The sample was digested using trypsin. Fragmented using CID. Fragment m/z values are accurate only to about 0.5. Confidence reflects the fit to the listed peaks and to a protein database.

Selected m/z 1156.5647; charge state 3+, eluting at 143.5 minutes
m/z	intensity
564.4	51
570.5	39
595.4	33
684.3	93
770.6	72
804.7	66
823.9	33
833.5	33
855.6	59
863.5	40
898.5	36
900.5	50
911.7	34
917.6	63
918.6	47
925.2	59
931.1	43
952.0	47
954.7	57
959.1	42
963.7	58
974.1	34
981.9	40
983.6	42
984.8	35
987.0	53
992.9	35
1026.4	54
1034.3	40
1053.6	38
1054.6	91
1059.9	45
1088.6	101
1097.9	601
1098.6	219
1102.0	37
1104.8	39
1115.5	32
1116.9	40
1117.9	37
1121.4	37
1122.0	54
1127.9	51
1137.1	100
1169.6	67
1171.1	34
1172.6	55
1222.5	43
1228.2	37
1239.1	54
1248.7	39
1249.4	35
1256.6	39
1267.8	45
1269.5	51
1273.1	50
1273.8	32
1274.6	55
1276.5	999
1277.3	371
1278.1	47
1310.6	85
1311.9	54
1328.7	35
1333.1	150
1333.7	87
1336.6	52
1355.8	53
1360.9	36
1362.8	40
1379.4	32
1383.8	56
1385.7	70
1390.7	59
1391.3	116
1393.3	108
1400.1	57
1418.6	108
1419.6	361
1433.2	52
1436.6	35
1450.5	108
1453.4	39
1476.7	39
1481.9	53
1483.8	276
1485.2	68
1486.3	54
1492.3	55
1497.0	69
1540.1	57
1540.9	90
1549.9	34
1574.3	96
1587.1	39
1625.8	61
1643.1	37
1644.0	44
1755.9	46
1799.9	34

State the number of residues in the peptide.
31 residues in total.

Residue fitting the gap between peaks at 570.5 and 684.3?
The two peaks differ by 113.8; this matches asparagine (N), residue mass 114.0.

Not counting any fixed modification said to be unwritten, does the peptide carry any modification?
No.

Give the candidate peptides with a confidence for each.
IFELEGDLPLFPGHGPYTTVDDEQLNPFLHG
P(correct): 99%

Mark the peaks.
y5 (570.5), y6 (684.3), y9 (1054.6), y10 (1169.6), y17++ (952.0), y20++ (1097.9), y21++ (1171.1), y23++ (1276.5), y24++ (1333.1), y26++ (1418.6), b8 (917.6), b11 (1274.6), y20-H2O++ (1088.6), b8 isotope (918.6)

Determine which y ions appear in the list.
y5, y6, y9, y10, y17, y20, y21, y23, y24 and y26.